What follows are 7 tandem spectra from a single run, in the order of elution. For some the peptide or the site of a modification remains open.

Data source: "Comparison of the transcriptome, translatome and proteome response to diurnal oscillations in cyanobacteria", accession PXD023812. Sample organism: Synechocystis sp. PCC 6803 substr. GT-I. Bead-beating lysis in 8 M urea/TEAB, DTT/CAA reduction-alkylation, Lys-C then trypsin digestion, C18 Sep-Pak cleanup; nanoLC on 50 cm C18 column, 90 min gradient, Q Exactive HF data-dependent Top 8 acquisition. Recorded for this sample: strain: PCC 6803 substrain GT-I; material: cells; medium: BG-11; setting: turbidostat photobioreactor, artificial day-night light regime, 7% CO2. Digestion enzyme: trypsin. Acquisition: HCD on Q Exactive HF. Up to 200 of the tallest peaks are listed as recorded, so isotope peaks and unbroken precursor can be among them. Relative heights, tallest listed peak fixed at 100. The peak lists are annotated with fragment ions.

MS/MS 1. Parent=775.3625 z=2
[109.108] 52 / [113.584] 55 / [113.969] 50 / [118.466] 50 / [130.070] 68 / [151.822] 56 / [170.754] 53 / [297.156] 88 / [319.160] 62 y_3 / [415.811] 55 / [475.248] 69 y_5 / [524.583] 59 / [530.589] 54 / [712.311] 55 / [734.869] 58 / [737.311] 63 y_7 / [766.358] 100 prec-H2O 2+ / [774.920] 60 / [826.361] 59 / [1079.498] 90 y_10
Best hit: QN[+0.9840]VQTLQM[+15.9949]N[+0.9840]GVGDK (prob. 0.30); alternatively another sequence or form (prob. 0.70)
Neutral mass: 1548.710 Da

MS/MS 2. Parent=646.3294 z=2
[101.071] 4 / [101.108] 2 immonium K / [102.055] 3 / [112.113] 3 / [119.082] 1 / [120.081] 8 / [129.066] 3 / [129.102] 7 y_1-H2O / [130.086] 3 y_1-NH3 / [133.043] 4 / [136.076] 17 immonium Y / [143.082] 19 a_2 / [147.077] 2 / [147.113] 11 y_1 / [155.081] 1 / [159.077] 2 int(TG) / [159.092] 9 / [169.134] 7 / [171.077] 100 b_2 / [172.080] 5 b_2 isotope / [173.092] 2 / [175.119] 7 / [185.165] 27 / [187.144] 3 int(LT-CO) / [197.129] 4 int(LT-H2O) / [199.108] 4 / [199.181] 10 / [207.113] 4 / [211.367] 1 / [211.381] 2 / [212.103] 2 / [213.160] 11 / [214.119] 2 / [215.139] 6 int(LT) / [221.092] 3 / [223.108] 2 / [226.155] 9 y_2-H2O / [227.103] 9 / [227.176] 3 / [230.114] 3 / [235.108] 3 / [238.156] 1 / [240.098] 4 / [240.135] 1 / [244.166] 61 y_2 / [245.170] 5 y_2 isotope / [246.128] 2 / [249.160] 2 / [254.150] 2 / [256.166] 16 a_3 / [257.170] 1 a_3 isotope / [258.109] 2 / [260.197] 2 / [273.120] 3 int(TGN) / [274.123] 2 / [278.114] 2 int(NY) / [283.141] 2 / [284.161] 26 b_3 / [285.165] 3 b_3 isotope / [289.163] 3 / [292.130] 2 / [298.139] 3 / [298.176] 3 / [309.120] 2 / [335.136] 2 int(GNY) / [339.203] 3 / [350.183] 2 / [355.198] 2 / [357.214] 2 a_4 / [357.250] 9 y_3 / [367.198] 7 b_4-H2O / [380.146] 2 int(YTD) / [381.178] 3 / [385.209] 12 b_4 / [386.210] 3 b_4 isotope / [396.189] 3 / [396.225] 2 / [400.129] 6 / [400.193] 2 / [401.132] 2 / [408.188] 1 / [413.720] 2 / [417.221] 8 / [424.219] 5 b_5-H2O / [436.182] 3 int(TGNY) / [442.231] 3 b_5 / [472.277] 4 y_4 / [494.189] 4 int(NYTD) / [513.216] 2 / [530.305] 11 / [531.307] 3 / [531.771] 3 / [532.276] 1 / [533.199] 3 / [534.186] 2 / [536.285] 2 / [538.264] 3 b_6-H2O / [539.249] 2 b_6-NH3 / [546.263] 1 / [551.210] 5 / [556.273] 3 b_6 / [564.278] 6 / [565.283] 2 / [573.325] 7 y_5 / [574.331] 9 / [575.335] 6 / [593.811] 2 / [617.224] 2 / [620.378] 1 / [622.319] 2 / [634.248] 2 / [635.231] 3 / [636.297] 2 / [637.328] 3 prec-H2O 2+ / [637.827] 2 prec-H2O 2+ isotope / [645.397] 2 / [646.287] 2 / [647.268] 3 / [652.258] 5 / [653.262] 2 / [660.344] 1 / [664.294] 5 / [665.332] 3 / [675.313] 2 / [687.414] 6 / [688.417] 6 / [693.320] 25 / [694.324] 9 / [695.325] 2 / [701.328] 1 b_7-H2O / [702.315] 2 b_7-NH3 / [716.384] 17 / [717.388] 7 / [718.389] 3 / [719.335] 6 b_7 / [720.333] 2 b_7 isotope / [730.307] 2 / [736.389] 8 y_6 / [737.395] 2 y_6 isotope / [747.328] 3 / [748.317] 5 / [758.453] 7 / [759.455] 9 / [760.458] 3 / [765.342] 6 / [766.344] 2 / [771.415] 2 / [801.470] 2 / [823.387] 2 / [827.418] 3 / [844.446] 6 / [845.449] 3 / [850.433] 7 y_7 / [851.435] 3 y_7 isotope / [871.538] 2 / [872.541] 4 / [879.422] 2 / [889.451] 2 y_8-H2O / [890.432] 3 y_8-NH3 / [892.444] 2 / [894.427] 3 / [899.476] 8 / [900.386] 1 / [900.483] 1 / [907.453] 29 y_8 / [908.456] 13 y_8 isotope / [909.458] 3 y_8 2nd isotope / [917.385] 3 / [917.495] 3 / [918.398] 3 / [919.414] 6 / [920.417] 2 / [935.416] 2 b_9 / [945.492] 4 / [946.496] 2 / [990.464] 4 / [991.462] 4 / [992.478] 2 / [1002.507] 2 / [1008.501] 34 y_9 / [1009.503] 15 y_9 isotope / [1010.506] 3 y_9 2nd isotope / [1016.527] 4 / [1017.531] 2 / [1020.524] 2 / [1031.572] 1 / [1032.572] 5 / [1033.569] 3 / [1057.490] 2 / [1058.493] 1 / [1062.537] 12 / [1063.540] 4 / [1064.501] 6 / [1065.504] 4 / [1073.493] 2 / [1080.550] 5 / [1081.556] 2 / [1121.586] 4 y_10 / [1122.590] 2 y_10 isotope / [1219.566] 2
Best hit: [+26.0157]-SGLTGNYTDIPK (prob. 0.85); alternatively another sequence or form (prob. 0.15)
Modifications: an acetaldehyde adduct on the N-terminus
Error: -1.0 ppm
Neutral mass: 1290.644 Da

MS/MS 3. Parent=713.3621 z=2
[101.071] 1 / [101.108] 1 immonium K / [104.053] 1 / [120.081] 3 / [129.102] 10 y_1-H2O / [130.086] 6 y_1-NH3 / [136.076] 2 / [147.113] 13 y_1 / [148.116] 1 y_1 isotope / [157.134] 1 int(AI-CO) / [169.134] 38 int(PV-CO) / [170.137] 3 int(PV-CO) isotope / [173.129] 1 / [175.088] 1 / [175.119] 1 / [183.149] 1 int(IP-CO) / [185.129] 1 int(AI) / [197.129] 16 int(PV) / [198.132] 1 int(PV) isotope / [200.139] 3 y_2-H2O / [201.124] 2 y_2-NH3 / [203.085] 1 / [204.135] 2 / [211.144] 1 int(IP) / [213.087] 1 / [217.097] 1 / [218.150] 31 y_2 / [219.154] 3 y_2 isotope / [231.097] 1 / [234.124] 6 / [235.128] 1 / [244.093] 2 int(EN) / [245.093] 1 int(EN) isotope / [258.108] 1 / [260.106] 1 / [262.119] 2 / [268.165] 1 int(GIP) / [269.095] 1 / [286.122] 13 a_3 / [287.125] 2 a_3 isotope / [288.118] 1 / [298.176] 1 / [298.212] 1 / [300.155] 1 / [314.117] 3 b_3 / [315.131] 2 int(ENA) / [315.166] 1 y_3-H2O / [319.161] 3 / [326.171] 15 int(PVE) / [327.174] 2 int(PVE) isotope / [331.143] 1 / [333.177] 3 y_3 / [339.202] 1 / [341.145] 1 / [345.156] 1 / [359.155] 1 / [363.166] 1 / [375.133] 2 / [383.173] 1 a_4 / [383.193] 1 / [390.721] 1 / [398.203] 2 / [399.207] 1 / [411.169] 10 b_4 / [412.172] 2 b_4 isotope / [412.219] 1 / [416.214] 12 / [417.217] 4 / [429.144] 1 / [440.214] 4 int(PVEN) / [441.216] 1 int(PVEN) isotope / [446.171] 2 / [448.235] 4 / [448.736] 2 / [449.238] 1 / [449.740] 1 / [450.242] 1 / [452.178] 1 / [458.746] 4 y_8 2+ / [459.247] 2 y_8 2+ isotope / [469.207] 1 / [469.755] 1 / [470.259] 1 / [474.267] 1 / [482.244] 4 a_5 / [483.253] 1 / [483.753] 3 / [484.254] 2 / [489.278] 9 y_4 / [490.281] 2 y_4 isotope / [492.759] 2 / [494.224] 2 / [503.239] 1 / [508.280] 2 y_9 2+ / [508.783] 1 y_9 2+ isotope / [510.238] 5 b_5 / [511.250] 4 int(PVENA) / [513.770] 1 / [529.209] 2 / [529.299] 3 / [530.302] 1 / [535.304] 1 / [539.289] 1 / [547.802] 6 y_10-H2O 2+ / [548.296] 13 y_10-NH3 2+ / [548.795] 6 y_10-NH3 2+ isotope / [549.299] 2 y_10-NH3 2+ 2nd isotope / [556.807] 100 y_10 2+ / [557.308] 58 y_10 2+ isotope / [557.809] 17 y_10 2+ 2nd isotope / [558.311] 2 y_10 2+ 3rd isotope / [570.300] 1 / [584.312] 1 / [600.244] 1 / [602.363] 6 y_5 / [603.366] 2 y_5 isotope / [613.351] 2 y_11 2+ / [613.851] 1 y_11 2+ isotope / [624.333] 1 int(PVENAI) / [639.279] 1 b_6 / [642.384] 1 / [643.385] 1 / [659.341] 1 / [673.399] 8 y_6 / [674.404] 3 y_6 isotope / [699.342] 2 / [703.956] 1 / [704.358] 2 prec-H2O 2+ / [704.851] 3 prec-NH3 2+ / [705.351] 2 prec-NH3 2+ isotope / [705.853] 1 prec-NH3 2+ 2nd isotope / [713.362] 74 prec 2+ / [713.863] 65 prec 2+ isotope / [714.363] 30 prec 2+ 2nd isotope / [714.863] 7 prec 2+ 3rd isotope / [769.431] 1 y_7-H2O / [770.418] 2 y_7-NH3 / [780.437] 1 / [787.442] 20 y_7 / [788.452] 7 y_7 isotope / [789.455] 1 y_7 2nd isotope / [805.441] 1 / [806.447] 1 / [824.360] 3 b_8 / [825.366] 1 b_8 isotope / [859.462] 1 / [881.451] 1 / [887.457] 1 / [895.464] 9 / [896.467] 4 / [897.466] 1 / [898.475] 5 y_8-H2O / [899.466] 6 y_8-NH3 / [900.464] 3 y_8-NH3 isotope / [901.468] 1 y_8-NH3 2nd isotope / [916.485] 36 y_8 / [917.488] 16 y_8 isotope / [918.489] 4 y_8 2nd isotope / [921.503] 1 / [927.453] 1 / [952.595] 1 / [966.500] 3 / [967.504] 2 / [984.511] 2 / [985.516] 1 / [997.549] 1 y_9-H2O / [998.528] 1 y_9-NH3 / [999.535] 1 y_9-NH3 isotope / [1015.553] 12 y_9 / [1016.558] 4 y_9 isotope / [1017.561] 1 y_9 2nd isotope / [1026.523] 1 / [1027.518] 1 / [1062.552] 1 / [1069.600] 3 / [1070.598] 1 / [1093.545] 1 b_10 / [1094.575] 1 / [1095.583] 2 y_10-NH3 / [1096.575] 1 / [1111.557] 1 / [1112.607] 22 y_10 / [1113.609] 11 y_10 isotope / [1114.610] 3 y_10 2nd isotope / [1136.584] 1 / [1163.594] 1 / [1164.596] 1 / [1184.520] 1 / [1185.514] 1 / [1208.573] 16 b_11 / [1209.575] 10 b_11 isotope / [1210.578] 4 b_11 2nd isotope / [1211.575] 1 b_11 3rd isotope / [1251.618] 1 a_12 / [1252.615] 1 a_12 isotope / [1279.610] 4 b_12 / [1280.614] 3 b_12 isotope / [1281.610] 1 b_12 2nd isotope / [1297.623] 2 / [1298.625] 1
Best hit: C[+39.9949]GIPVENAIRDAK (prob. 0.75); alternatively another sequence or form (prob. 0.25)
Neutral mass: 1424.710 Da

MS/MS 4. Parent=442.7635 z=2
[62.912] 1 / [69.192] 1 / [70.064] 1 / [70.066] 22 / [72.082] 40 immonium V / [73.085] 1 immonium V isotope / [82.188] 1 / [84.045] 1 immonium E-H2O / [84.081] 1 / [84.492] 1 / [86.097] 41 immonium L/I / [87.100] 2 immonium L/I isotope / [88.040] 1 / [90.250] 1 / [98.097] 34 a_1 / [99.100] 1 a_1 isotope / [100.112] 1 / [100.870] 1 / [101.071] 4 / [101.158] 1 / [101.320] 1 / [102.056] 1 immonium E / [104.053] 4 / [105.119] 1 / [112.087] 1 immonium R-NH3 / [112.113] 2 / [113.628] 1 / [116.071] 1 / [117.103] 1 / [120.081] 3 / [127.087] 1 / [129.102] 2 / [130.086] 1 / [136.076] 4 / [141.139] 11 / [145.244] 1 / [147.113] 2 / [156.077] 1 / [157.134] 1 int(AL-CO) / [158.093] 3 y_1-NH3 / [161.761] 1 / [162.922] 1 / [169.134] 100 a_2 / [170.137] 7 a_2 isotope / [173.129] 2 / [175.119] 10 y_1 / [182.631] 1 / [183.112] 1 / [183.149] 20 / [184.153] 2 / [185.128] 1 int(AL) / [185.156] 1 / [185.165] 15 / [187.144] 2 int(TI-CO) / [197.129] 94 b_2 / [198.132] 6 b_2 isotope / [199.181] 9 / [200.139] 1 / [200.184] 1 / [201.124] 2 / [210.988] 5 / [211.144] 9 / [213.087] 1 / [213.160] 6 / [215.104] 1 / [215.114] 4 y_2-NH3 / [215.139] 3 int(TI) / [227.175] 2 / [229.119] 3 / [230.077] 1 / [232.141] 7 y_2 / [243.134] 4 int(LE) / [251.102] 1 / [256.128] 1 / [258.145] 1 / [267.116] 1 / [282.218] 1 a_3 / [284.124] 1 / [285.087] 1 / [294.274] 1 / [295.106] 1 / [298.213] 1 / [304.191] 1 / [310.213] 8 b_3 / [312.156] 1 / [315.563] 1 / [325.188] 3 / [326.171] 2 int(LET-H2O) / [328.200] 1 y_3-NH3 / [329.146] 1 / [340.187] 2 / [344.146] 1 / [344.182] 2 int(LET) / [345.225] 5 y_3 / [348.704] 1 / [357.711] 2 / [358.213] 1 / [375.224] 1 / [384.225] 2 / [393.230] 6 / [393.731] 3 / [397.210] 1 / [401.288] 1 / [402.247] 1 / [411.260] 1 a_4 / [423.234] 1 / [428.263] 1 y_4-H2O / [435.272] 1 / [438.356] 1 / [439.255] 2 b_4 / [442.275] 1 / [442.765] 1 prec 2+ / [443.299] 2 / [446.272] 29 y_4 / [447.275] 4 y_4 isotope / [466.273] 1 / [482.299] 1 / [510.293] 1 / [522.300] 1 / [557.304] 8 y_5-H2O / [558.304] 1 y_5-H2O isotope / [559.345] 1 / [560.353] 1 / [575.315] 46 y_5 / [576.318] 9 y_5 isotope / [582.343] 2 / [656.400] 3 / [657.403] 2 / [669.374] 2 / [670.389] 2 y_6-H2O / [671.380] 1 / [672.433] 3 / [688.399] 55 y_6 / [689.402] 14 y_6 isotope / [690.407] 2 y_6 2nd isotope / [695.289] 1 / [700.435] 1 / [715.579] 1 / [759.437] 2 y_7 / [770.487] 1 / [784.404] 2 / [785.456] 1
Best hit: [+26.0157]-VALETIGR (prob. 0.80); alternatively another sequence or form (prob. 0.20)
Neutral mass: 883.512 Da

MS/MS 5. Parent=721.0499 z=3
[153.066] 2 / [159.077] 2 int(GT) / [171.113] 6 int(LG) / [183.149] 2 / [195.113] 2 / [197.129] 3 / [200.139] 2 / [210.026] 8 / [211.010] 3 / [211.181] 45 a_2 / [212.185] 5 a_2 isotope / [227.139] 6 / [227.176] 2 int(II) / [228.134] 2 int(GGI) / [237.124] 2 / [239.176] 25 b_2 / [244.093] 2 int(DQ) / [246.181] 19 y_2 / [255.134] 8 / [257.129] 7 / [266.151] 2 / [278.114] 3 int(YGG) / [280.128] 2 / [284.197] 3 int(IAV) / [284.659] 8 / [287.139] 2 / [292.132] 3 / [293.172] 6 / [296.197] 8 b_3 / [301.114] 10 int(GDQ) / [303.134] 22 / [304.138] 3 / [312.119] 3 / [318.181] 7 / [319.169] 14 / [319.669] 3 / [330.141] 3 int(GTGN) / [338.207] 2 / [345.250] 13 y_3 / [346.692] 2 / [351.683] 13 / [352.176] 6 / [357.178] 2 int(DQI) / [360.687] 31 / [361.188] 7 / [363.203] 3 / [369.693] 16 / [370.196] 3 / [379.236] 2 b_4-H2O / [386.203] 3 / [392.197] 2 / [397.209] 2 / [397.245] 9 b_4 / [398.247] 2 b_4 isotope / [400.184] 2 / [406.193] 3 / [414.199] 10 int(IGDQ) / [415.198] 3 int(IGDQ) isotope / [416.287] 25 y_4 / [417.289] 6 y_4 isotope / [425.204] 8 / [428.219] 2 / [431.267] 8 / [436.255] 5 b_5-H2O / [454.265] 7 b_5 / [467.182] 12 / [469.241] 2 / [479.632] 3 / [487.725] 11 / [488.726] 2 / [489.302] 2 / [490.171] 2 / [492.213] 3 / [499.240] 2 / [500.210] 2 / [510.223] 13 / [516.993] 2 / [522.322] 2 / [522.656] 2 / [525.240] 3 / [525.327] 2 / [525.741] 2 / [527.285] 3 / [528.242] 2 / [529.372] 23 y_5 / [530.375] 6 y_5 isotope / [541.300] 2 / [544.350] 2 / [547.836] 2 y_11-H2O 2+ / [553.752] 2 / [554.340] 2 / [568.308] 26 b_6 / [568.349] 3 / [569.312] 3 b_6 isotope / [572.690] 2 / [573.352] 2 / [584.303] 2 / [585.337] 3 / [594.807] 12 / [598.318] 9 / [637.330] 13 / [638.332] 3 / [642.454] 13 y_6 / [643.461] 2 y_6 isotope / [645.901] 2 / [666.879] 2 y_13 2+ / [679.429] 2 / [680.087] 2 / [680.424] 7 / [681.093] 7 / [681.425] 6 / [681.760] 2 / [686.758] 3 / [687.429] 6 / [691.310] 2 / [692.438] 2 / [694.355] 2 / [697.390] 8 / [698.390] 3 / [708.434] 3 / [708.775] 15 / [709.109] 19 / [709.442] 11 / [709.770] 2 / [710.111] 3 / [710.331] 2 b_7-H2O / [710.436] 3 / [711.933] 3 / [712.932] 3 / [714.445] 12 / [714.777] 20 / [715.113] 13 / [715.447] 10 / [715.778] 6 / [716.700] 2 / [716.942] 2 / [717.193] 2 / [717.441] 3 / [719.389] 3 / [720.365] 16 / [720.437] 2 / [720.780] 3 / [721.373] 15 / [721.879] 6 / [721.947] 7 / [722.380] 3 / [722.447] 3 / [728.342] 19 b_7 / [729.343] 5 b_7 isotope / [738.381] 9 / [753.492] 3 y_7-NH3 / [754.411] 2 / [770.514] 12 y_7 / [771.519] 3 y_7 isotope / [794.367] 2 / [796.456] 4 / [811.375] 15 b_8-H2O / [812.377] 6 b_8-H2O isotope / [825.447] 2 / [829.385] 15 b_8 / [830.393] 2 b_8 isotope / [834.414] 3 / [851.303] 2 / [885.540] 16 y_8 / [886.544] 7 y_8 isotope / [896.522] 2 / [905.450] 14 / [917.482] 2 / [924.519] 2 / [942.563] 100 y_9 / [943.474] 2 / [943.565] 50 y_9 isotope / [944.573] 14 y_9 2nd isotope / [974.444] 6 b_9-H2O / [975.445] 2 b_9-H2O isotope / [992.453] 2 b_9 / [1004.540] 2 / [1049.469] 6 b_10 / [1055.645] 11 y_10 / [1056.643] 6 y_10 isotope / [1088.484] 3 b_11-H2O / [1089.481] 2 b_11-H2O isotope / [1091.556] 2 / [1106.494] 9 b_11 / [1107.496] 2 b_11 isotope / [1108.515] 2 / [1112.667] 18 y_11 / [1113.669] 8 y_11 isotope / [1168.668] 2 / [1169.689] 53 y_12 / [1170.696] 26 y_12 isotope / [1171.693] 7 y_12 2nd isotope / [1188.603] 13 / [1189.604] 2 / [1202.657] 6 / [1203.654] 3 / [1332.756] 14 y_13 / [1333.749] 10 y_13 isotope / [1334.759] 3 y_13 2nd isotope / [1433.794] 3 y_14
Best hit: [+26.0157]-VLGTGNC[+57.0215]TYGGIGDQIIAVVK (prob. 0.85); alternatively another sequence or form (prob. 0.15)
Modifications: an acetaldehyde adduct on the N-terminus and carbamidomethylation on C7
Error: +1.4 ppm
Neutral mass: 2160.128 Da

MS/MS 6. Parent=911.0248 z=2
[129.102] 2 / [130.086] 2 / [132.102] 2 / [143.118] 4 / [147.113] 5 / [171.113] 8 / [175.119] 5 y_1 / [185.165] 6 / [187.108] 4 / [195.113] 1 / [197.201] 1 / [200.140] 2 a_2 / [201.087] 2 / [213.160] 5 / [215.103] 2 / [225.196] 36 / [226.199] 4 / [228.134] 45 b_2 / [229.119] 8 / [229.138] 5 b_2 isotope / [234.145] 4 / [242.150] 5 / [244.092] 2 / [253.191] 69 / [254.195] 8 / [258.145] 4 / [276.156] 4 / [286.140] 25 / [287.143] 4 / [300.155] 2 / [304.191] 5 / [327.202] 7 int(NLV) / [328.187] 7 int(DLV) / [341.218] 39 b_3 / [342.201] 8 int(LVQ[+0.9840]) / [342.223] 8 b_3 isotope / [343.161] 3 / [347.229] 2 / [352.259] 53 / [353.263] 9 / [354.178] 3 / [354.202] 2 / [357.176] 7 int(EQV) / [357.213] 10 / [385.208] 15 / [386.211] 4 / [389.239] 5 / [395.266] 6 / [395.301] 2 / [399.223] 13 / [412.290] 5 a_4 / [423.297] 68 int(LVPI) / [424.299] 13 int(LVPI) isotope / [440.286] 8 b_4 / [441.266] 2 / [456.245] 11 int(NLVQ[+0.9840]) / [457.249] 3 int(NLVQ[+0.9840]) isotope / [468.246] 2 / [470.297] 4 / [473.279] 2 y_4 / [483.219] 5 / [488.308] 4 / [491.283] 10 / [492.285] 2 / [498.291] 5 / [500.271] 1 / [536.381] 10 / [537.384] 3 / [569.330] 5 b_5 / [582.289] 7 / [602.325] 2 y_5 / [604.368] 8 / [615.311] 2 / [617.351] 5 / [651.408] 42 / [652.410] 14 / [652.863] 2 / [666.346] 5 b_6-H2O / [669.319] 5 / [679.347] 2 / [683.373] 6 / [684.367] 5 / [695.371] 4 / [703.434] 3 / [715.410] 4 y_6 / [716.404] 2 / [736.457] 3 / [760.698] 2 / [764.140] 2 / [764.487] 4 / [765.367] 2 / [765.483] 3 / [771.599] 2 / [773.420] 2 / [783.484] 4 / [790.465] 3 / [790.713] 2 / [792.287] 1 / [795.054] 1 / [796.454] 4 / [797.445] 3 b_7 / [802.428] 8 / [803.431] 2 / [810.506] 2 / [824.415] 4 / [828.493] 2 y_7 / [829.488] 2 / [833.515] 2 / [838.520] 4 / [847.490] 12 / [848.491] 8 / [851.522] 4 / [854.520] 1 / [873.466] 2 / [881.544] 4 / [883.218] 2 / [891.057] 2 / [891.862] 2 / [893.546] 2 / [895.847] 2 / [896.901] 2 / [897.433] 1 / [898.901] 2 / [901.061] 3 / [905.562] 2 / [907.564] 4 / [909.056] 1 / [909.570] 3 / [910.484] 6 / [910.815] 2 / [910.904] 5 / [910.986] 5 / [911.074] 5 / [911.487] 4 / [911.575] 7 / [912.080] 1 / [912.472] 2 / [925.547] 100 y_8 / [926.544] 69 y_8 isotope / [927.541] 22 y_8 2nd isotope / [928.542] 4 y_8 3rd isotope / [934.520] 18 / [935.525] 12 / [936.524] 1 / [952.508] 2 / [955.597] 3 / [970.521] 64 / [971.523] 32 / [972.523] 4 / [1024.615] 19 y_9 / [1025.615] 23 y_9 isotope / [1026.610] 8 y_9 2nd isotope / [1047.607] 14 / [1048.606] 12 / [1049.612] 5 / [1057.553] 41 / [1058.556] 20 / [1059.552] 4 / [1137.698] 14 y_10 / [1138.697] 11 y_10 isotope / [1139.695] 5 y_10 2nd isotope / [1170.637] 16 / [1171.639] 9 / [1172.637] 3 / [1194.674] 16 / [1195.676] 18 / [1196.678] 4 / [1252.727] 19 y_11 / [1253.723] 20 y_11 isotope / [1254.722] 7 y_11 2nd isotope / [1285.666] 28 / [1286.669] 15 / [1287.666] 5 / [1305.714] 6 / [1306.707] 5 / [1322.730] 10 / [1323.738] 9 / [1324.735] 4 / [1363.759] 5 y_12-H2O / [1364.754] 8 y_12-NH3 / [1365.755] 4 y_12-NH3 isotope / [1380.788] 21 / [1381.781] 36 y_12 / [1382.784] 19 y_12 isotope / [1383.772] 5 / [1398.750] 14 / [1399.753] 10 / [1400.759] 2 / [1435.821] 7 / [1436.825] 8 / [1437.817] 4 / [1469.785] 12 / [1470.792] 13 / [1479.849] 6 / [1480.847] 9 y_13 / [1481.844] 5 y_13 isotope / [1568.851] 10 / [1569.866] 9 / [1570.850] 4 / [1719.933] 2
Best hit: INLVQ[+0.9840]DLVPILEQVAR (prob. 0.98)
Modifications: deamidation on Q5
Formula: C82H141N21O25
Error: -3.1 ppm
Neutral mass: 1820.035 Da

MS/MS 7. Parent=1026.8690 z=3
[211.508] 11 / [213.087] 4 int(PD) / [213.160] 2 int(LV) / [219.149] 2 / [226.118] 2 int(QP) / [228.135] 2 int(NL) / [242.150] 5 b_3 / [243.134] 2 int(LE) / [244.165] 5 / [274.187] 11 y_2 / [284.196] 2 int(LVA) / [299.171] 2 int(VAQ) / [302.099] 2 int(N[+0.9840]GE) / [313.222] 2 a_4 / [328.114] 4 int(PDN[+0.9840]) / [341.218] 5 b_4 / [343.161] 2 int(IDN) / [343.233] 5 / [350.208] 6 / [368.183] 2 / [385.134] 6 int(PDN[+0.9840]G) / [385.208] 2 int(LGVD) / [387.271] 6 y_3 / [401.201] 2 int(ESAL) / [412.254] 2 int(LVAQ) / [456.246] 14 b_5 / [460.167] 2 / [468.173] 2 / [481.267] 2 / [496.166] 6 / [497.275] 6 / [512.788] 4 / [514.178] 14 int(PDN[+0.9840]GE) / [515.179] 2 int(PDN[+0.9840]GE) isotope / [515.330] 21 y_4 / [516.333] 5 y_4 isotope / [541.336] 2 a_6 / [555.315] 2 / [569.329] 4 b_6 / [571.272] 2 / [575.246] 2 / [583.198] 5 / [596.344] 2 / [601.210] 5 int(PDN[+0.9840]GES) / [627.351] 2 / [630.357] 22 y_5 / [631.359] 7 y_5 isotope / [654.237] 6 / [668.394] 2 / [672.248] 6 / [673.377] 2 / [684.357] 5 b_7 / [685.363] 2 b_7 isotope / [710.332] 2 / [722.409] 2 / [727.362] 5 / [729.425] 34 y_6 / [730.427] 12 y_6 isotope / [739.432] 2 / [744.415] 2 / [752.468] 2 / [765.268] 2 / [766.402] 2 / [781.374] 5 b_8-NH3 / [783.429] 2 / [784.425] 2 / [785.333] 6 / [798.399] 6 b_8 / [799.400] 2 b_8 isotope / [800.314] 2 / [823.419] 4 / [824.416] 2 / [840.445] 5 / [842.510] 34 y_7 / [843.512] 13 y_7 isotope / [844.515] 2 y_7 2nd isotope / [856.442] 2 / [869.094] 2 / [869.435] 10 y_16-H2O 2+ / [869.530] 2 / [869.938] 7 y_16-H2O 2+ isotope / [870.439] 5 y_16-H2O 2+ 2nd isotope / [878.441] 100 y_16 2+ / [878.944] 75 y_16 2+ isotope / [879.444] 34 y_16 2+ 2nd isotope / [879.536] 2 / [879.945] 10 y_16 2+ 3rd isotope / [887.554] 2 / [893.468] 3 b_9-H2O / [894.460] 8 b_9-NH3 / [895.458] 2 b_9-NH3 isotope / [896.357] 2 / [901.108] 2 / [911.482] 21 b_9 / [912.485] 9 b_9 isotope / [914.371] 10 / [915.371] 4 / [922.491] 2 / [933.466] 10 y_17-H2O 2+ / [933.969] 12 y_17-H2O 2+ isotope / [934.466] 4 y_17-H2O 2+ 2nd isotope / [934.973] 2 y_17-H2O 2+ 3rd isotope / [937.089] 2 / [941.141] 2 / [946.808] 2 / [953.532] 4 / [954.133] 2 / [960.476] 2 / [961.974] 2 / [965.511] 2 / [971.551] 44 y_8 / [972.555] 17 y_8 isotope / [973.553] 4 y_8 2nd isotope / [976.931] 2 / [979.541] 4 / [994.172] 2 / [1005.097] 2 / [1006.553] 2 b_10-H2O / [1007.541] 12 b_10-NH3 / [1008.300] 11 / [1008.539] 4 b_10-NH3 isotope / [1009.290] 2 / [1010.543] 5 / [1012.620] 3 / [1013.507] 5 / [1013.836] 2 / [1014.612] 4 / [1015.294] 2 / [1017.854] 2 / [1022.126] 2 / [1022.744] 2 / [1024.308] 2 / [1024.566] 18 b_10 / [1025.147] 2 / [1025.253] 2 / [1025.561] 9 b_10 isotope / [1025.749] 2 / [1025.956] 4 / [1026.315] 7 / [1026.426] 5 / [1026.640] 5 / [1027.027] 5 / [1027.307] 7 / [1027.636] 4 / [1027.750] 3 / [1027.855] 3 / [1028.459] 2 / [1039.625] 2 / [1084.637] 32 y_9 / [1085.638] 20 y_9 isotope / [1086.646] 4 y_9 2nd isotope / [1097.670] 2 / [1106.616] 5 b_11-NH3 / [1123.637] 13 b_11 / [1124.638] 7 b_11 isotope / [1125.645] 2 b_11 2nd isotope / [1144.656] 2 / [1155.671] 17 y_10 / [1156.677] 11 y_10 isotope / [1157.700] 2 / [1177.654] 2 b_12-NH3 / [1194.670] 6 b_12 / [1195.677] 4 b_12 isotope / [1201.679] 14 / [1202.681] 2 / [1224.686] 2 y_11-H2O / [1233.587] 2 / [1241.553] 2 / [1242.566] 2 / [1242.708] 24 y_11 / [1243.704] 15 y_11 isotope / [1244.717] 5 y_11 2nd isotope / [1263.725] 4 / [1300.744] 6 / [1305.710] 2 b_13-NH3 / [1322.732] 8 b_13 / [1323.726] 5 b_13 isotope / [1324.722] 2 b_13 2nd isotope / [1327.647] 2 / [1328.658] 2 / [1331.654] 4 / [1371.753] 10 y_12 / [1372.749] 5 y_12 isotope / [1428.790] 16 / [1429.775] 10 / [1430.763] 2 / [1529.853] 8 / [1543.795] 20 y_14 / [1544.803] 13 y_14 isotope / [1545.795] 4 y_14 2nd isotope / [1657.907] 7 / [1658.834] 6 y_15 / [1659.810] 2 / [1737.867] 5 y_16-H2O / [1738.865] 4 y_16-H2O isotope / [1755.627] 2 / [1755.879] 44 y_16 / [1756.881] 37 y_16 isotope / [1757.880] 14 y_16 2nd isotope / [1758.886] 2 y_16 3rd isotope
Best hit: ALGVDIDNLLVAQPDN[+0.9840]GESALEIVDQLVR picked at isotope +1 (prob. 0.90)
Modifications: deamidation on N16
Formula: C133H221N35O48
Neutral mass: 3077.585 Da (M+1 peak)